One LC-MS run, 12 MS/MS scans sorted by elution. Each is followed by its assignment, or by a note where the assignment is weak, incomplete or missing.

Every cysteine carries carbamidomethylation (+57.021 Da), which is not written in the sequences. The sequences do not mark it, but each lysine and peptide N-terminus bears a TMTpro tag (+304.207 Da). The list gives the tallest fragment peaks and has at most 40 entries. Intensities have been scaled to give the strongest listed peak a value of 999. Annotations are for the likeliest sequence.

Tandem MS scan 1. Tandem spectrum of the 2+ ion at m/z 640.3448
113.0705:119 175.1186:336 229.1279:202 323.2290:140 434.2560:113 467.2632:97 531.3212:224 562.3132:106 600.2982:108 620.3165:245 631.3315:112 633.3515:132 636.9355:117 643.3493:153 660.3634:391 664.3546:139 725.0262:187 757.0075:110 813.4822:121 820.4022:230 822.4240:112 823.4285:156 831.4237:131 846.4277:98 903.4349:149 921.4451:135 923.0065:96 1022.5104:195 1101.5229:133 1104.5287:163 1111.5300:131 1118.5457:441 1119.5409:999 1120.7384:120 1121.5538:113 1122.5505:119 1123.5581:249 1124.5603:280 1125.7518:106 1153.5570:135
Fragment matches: 175.1186 y1; 531.3212 y5; 660.3634 y6; 846.4277 y8; 434.2560 b1; 620.3165 b3; 820.4022 b5; 921.4451 b6; 229.1279 y2-NH3; 903.4349 b6-H2O; 631.3315 p-H2O++
Top candidate: EADEATLAR
Match confidence: 0.99
Could also be: none
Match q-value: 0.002
Neutral mass: 1278.675 Da

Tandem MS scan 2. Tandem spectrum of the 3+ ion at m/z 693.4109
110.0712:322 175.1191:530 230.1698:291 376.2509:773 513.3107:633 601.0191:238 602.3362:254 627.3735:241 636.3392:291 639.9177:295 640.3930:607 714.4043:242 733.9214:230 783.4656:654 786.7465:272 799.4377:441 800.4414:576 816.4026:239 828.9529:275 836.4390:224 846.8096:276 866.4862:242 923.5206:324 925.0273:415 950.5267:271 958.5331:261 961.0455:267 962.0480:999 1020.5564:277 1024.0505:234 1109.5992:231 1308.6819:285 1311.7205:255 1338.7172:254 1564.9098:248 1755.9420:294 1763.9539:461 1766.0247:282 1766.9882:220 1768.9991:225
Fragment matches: 175.1191 y1; 799.4377 y7; 1564.9098 y11; 376.2509 b1; 513.3107 b2; 110.0712 imm. H; 800.4414 y7 M+1
Top candidate: AHVSFKPTVAQQR selected as M+1
Match confidence: 0.70
Could also be: none
Neutral mass: 2077.211 Da (M+1 peak)

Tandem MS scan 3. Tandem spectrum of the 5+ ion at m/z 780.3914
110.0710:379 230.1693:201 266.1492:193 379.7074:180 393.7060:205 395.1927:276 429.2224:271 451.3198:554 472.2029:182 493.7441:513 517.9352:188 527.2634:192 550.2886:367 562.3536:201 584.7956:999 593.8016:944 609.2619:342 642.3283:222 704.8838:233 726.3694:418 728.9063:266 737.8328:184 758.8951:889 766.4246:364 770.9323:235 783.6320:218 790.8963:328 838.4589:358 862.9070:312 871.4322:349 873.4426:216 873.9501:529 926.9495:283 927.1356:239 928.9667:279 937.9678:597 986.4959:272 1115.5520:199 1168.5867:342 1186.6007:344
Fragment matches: 451.3198 y1; 766.4246 y4; 728.9063 y7++; 873.4426 y9++; 937.9678 y10++; 1115.5520 y14++; 393.7060 b4++; 429.2224 b5++; 986.4959 b6; 493.7441 b6++; 550.2886 b7++; 1186.6007 b8; 593.8016 b8++; 642.3283 b9++; 726.3694 b11++; 790.8963 b12++; 862.9070 b14++; 926.9495 b15++; 562.3536 y2-H2O; 928.9667 y10-H2O++; 1168.5867 b8-H2O; 584.7956 b8-H2O++; 266.1492 int. PPA; 395.1927 int. PPAE; 110.0710 imm. H; 873.9501 y9++ M+1
Top candidate: EQSHAEISPPAESGQAVEECKEEGEEK selected as M+1
Match confidence: 0.99
Could also be: none
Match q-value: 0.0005
Neutral mass: 3896.921 Da (M+1 peak)

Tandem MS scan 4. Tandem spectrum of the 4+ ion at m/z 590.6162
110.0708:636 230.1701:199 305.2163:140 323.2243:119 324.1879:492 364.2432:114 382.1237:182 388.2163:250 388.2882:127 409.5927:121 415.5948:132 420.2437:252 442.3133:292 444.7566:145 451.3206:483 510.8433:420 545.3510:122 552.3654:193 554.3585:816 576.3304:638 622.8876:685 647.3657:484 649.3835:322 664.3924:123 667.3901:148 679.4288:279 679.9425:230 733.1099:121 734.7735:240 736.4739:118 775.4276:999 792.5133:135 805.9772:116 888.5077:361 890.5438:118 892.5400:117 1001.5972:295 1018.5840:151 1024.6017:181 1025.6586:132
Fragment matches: 451.3206 y1; 442.3133 y2++; 510.8433 y3++; 554.3585 y4++; 622.8876 y5++; 415.5948 y5+++; 679.4288 y6++; 792.5133 y8++; 420.2437 b1; 576.3304 b3; 647.3657 b4; 775.4276 b5; 888.5077 b6; 1001.5972 b7; 545.3510 y4-H2O++; 110.0708 imm. H; 305.2163 cleaved tag
Top candidate: DVGAQILLHSHKK selected as M+1
Match confidence: 0.99
Could also be: none
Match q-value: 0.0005
Neutral mass: 2358.436 Da (M+1 peak)

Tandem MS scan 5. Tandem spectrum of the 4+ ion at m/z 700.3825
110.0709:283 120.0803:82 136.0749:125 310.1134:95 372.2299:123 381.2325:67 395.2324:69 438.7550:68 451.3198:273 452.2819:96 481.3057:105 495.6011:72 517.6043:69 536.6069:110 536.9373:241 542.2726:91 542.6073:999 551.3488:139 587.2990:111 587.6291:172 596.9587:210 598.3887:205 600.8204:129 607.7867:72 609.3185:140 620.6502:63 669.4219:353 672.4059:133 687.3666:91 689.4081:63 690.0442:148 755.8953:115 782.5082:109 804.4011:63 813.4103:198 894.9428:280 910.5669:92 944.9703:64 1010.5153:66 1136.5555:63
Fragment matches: 451.3198 y1; 598.3887 y2; 669.4219 y3; 782.5082 y4; 910.5669 y5; 452.2819 b1; 551.3488 b2; 395.2324 b4++; 609.3185 b8++; 687.3666 b10++; 755.8953 b11++; 813.4103 b12++; 542.6073 b12+++; 894.9428 b13++; 596.9587 b13+++; 804.4011 b12-H2O++; 310.1134 int. GHD; 110.0709 imm. H; 120.0803 imm. F; 136.0749 imm. Y
Top candidate: FVHTSFHGVGHDYVQLAFK selected as M+1
Match confidence: 0.99
Could also be: none
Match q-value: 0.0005
Neutral mass: 2797.501 Da (M+1 peak)

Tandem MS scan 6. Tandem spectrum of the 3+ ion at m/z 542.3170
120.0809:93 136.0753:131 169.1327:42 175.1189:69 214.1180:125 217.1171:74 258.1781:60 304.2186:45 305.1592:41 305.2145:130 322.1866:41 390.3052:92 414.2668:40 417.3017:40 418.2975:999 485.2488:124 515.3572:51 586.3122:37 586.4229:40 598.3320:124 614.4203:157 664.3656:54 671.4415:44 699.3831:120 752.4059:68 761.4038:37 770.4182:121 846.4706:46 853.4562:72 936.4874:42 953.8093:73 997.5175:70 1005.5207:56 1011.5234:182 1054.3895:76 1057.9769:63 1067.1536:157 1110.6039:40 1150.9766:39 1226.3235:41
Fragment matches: 175.1189 y1; 322.1866 y2; 485.2488 y3; 598.3320 y4; 699.3831 y5; 770.4182 y6; 853.4562 y7; 1011.5234 y9; 1110.6039 y10; 418.2975 b1; 515.3572 b2; 614.4203 b3; 671.4415 b4; 305.1592 y2-NH3; 752.4059 y6-H2O; 936.4874 y8-H2O; 390.3052 a1; 586.4229 a3; 120.0809 imm. F; 136.0753 imm. Y; 305.2145 cleaved tag
Top candidate: LPVGTT[Dehydrated]ATLYFR
Match confidence: 0.75
Could also be: LPVGT[Dehydrated]TATLYFR, probability 0.10
The site of the modification is ambiguous.
Neutral mass: 1623.929 Da

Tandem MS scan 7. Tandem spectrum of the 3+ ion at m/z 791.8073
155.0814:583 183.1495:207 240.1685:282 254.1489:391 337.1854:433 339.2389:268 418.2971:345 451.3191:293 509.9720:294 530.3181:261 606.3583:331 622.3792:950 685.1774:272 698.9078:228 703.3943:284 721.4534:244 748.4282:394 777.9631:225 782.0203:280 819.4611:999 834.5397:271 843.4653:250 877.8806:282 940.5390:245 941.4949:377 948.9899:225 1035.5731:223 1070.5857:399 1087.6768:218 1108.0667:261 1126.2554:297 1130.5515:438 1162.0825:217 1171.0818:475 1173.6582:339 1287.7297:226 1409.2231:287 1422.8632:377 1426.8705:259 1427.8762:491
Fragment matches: 451.3191 y1; 622.3792 y3; 721.4534 y4; 834.5397 y5; 1087.6768 y8; 748.4282 b4; 819.4611 b5; 1173.6582 b9; 254.1489 int. PGV
Top candidate: AR[Deamidated]SQAPGISLPGVLVGNK
Match confidence: 0.50
Could also be: ARSQ[Deamidated]APGISLPGVLVGNK, probability 0.40
The site of the modification is ambiguous.
Neutral mass: 2372.400 Da

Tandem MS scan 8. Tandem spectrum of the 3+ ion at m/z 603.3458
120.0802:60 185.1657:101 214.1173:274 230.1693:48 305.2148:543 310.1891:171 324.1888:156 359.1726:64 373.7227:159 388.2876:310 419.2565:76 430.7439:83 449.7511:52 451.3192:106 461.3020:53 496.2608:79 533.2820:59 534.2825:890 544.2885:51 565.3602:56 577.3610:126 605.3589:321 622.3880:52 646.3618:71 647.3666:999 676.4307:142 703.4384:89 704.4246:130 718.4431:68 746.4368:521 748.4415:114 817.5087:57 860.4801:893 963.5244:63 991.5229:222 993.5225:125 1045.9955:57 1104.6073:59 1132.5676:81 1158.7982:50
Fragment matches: none
Top candidate: unidentified
Neutral mass: 1807.016 Da

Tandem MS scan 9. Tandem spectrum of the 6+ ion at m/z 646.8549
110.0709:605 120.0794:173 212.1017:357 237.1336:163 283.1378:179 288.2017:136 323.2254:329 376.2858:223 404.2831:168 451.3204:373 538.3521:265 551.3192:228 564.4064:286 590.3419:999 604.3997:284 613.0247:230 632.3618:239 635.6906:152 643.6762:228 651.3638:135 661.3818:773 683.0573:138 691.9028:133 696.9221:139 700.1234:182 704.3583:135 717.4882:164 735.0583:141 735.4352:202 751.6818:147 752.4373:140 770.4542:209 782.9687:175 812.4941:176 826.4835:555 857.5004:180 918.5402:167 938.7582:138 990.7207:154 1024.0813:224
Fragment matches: 288.2017 y2; 782.9687 y11++; 826.4835 y12++; 551.3192 y12+++; 918.5402 y14++; 1024.0813 y16++; 683.0573 y16+++; 404.2831 b1; 590.3419 b3; 661.3818 b4; 857.5004 b6-H2O; 376.2858 a1; 643.6762 p-NH3^6; 212.1017 int. PN; 237.1336 int. HV; 283.1378 int. PNA; 110.0709 imm. H
Top candidate: VADALTNAVAHVDDMPNALSALSDLHAHKLR selected as M+2
Match confidence: 0.90
Could also be: none
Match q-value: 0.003
Neutral mass: 3875.086 Da (M+2 peak)

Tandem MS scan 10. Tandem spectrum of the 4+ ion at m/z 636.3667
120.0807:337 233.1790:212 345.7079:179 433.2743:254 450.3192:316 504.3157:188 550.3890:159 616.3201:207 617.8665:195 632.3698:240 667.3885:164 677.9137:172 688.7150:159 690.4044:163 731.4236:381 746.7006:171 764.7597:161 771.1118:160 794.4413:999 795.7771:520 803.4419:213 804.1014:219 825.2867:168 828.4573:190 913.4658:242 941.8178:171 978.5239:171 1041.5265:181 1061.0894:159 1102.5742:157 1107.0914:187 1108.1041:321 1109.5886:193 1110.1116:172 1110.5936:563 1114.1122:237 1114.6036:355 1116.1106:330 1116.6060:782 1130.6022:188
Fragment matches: 617.8665 y5++; 667.3885 y6++; 731.4236 y8++; 433.2743 b1; 504.3157 b2; 690.4044 b4; 803.4419 b5-H2O; 120.0807 imm. F
Top candidate: QAVSMFLGAVEEAKK plus a sodium ion in place of a proton (+21.982 Da), site not determined
Match confidence: 0.40
Could also be: none
Neutral mass: 2541.438 Da

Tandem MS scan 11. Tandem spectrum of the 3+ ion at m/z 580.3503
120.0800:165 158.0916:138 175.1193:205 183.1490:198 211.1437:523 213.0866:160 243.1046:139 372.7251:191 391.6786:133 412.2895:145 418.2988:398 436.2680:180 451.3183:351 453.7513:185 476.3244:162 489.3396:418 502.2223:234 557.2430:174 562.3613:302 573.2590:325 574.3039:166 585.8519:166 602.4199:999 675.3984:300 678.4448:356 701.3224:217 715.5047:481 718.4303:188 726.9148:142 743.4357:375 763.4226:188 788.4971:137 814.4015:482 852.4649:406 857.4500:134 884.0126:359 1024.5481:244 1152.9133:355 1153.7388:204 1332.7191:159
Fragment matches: 175.1193 y1; 502.2223 y4; 573.2590 y5; 701.3224 y6; 814.4015 y7; 1024.5481 y9; 418.2988 b1; 489.3396 b2; 602.4199 b3; 715.5047 b4; 158.0916 y1-NH3; 243.1046 y4-NH3++
Top candidate: IALLPLLQAET[Dehydrated]DR
Match confidence: 0.45
Could also be: IALLPLLQAETD[Dehydrated]R, probability 0.25; IALLPLLQAE[Dehydrated]TDR, probability 0.15
The site of the modification is ambiguous.
Neutral mass: 1738.029 Da

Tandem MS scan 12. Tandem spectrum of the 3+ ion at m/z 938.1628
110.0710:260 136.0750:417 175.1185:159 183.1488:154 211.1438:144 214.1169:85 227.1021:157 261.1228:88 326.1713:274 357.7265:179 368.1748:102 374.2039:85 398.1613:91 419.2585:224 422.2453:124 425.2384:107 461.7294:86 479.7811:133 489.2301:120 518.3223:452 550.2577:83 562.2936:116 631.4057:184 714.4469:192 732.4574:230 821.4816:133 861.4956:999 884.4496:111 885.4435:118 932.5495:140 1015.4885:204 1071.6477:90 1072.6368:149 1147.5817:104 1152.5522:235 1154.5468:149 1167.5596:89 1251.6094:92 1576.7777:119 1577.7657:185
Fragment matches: 175.1185 y1; 884.4496 y7; 1015.4885 y8; 1152.5522 y9; 1251.6094 y10; 1576.7777 y13; 419.2585 b1; 518.3223 b2; 631.4057 b3; 732.4574 b4; 861.4956 b5; 1071.6477 b7; 714.4469 b4-H2O; 183.1488 int. PI-CO; 211.1438 int. PI; 214.1169 int. VN; 227.1021 int. EP; 261.1228 int. YP; 326.1713 int. PEV; 368.1748 int. VHM; 425.2384 int. PEVV; 110.0710 imm. H; 136.0750 imm. Y
Top candidate: NVITEPIYPEVVHMFAVNMFR selected as M+2
Match confidence: 0.99
Could also be: none
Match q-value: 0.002
Neutral mass: 2811.467 Da (M+2 peak)

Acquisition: Sample origin: Homo sapiens. Recorded for this sample: run type: fraction series; material: spinal cord tissue; extract: high-pH reversed-phase peptide fraction; fraction: 28. Protease: trypsin. Instrument used: Orbitrap Astral. Fragmentation used: HCD.